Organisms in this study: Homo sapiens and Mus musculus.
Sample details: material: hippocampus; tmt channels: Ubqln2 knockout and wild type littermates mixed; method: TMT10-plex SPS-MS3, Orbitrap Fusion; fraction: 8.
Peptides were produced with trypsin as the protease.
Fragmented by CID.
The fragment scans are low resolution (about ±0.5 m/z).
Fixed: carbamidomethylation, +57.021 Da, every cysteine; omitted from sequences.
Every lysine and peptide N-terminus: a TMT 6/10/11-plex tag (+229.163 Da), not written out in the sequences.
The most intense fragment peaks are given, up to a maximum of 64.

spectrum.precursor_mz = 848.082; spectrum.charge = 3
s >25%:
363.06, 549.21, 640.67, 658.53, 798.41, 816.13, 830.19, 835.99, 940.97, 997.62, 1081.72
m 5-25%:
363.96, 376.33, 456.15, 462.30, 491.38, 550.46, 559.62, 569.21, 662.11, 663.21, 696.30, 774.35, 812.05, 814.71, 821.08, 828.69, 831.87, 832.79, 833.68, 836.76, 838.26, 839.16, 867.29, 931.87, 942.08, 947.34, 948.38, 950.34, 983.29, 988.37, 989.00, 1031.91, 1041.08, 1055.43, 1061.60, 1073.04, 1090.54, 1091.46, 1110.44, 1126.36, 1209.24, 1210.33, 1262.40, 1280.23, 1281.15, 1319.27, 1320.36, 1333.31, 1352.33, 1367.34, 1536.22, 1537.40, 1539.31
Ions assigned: y3 (363.06), y4 (462.30), y5 (549.21), y6 (662.11), y9 (947.34), y10 (1061.60), b5 (821.08), b6 (950.34), b7 (1110.44), b8 (1209.24), b9 (1280.23), b9++ (640.67), b10 (1367.34), b12++ (798.41), b15++ (940.97), b16++ (997.62), b17++ (1041.08), y7-NH3 (774.35), y8-H2O (830.19), b2-H2O (456.15), b14-H2O++ (867.29), b15-H2O++ (931.87), b16-H2O++ (988.37), b17-H2O++ (1031.91), b18-H2O++ (1081.72), b18++ or y20-H2O++ (1090.54), y12 or b9-H2O (1262.40), y3 isotope (363.96), y6 isotope (663.21), y9 isotope (948.38), b8 isotope (1210.33), b9 isotope (1281.15)
Potential peptides:
  DEAIYECVASNNVGEISVSTR, 99%
Modifications: only the fixed ones
Chemical formula: C103[13C]4H173N28[15N]O40S
Theoretical neutral mass: 2541.2220 Da
Bond coverage: 12 of 20
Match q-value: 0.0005
Precursor neutral mass: 2541.224 Da
Order taken from the database: D1-Y5, V13-E15, S19-R21